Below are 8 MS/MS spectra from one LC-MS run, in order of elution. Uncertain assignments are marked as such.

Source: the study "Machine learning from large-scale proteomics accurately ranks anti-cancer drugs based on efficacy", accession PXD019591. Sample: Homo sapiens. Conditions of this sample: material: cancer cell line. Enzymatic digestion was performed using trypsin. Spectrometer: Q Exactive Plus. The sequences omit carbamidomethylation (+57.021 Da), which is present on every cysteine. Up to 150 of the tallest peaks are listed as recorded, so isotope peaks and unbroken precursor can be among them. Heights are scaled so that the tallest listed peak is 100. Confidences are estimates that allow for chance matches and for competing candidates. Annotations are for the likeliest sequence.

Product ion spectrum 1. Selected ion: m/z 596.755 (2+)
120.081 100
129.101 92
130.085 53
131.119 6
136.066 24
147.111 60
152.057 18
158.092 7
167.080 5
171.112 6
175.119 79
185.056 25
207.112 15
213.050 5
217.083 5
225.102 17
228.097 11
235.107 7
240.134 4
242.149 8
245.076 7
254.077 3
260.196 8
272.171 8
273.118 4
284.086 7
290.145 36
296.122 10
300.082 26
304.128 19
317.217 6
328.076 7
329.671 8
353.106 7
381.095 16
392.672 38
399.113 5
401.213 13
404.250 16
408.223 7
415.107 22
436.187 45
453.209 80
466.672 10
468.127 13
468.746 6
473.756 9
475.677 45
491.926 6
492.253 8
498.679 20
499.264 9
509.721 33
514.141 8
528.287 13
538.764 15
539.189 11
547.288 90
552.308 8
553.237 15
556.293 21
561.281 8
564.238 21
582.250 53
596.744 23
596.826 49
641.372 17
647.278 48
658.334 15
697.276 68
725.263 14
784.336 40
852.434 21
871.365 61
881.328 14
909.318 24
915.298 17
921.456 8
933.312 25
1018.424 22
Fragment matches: 147.111 (y1), 260.196 (y2), 317.217 (y3), 404.250 (y4), 647.278 (y5), 784.336 (y6), 392.672 (y6++), 871.365 (y7), 436.187 (y7++), 509.721 (y8++), 553.237 (y9++), 933.312 (b8), 129.101 (y1-H2O), 130.085 (y1-NH3), 304.128 (b3-H2O), 915.298 (b8-H2O), 468.127 (internal SHY(ph)), 120.081 (imm. F)
Candidate sequences:
* SSFSHY(ph)SGLK (prob. 99%)

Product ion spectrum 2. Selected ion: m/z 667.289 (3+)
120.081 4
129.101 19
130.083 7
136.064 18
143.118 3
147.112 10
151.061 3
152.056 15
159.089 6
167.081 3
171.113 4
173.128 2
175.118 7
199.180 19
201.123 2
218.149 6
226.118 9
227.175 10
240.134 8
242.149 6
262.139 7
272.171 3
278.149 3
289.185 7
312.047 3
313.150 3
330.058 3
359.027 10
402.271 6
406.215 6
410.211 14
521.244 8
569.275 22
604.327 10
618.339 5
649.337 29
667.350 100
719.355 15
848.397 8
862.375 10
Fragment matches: 147.112 (y1), 218.149 (y2), 289.185 (y3), 402.271 (y4), 604.327 (y6), 719.355 (y7), 848.397 (y8), 227.175 (b2), 129.101 (y1-H2O), 130.083 (y1-NH3), 201.123 (y2-NH3), 199.180 (a2)
Candidate sequences:
* LLS(ph)PQMSGEEEDSDLAAK (prob. 70%)
* LLSPQMS(ph)GEEEDSDLAAK (prob. 20%)
The peaks do not settle the modification site.

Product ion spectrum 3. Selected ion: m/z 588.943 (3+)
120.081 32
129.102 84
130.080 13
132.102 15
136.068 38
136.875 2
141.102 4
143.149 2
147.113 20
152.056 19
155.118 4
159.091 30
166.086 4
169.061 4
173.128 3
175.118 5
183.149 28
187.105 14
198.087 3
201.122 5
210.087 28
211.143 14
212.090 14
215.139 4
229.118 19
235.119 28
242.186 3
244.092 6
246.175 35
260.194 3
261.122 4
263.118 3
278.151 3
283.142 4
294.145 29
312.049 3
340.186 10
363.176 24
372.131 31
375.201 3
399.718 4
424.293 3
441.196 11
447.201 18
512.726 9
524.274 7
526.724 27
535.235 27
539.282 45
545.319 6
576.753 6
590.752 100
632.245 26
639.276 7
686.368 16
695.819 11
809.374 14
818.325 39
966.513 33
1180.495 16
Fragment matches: 132.102 (y1), 372.131 (b2), 632.245 (b4), 818.325 (b5), 526.724 (b7++), 1180.495 (b8), 590.752 (b8++), 639.276 (b9++), 695.819 (b10++), 229.118 (y2-NH3), 340.186 (internal PIE), 363.176 (internal PHQ), 447.201 (internal PYW), 809.374 (internal PYWPHQ), 159.091 (imm. W)
Candidate sequences:
* KY(ph)PYWPHQPIENL (prob. 90%)
* KYPY(ph)WPHQPIENL (prob. 10%)
The peaks do not settle the modification site.

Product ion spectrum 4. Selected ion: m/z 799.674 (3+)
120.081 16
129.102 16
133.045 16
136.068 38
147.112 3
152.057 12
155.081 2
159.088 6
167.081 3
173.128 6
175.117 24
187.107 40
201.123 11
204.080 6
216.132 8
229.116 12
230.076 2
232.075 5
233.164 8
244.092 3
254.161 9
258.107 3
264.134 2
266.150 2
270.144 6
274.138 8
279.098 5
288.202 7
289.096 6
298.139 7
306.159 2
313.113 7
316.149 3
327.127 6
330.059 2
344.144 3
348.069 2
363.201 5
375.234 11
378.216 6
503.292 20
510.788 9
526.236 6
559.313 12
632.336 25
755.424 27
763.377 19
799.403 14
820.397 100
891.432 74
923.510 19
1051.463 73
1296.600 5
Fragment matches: 175.117 (y1), 288.202 (y2), 375.234 (y3), 503.292 (y4), 632.336 (y5), 763.377 (y6), 820.397 (y7), 891.432 (y8), 1051.463 (y9), 526.236 (y9++), 216.132 (b2), 173.128 (internal SL-CO), 201.123 (internal SL), 204.080 (internal CA-CO), 229.116 (internal DL), 232.075 (internal CA), 258.107 (internal EQ), 289.096 (internal CAG), 298.139 (internal LDS-H2O), 316.149 (internal LDS), 344.144 (internal DLD)
Candidate sequences:
* SKSEQY(ph)DLDSLCAGMEQSLR (prob. 35%)
* SKS(ph)EQYDLDSLCAGMEQSLR (prob. 30%)
* SKSEQYDLDS(ph)LCAGMEQSLR (prob. 20%)
* S(ph)KSEQYDLDSLCAGMEQSLR (prob. 5%)
The peaks do not settle the modification site.

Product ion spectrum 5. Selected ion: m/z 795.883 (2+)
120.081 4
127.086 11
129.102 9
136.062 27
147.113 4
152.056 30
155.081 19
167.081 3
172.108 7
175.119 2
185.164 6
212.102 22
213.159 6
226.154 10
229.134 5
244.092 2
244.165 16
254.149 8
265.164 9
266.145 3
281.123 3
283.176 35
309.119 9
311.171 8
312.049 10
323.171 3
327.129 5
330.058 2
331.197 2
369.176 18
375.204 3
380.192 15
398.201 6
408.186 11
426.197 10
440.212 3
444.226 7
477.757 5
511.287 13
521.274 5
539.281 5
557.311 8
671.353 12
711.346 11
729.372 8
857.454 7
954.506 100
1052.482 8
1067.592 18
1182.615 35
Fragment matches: 147.113 (y1), 244.165 (y2), 375.204 (y3), 1052.482 (y9), 155.081 (b2), 212.102 (b3), 311.171 (b4), 426.197 (b5), 539.281 (b6), 129.102 (y1-H2O), 226.154 (y2-H2O), 444.226 (y4-H3PO4), 557.311 (y5-H3PO4), 671.353 (y6-H3PO4), 857.454 (y8-H3PO4), 954.506 (y9-H3PO4), 477.757 (y9-H3PO4++), 1067.592 (y10-H3PO4), 1182.615 (y11-H3PO4), 408.186 (b5-H2O), 521.274 (b6-H2O), 127.086 (a2), 283.176 (a4), 398.201 (a5), 511.287 (a6), 254.149 (internal PGV), 369.176 (internal PGVD)
Candidate sequences:
* GPGVDLPSVNLS(ph)MPK (prob. 99%)

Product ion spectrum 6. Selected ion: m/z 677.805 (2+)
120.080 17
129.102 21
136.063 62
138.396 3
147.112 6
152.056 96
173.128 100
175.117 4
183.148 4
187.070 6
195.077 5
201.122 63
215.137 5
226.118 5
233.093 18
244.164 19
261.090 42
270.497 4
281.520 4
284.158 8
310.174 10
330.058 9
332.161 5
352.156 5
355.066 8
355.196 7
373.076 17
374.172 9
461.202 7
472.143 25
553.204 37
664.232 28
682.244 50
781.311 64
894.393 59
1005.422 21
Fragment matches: 147.112 (y1), 310.174 (y2), 553.204 (y3), 682.244 (y4), 781.311 (y5), 894.393 (y6), 201.122 (b2), 332.161 (b3), 461.202 (b4), 129.102 (y1-H2O), 664.232 (y4-H2O), 1005.422 (y7-H2O), 173.128 (a2), 233.093 (internal ME-CO), 261.090 (internal ME), 355.066 (internal EY(ph)-H2O), 373.076 (internal EY(ph)), 374.172 (internal LME), 472.143 (internal VEY(ph))
Candidate sequences:
* SLMELVEY(ph)YK (prob. 85%)
* SLMELVEYY(ph)K (prob. 10%)
The peaks do not settle the modification site.

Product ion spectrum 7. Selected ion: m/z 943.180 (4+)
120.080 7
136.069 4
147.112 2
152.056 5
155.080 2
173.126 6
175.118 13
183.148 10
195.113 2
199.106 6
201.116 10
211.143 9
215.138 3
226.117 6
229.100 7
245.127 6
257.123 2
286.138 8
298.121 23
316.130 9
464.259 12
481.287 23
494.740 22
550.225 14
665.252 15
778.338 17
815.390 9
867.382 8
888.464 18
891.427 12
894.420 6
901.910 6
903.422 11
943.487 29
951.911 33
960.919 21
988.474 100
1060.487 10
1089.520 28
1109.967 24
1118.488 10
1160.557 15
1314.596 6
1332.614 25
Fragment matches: 175.118 (y1), 550.225 (y4), 665.252 (y5), 778.338 (y6), 891.427 (y7), 988.474 (y8), 494.740 (y8++), 1089.520 (y9), 1160.557 (y10), 1332.614 (y12), 1314.596 (y12-H2O), 481.287 (b4-H3PO4), 815.390 (b6-NH3), 867.382 (b14-NH3++), 960.919 (b16-H2O++), 1118.488 (b19-H2O++), 183.148 (internal PL-CO), 199.106 (internal TP), 211.143 (internal PL), 229.100 (internal PM), 286.138 (internal STP), 298.121 (internal SPM-H2O), 316.130 (internal SPM)
Candidate sequences:
* QRLT(ph)PRPS(ph)PSPMIESTPMSIAGDATPLLDEMDR (prob. 30%)
* QRLT(ph)PRPSPS(ph)PMIESTPMSIAGDATPLLDEMDR (prob. 25%)
* QRLT(ph)PRPSPSPMIEST(ph)PMSIAGDATPLLDEMDR (prob. 10%)
* QRLT(ph)PRPSPSPMIES(ph)TPMSIAGDATPLLDEMDR (prob. 5%)
The peaks do not settle the modification site.

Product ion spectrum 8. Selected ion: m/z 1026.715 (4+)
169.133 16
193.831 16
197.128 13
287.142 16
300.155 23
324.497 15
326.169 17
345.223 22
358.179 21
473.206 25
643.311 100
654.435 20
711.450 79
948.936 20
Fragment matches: 345.223 (y3), 654.435 (y6), 711.450 (y7), 287.142 (b2), 358.179 (b3), 473.206 (b4), 643.311 (b6), 169.133 (internal VP-CO), 197.128 (internal VP), 300.155 (internal LAD), 326.169 (internal EVP)
Candidate sequences:
* (ac)-MLADLGLIGTIGEDDEVPVEPESDS(ph)GDEEEEGPIVLGR (prob. 25%)
* (ac)-MLADLGLIGTIGEDDEVPVEPES(ph)DSGDEEEEGPIVLGR (prob. 25%)
* (ac)-MLADLGLIGT(ph)IGEDDEVPVEPESDSGDEEEEGPIVLGR (prob. 5%)
The peaks do not settle the modification site.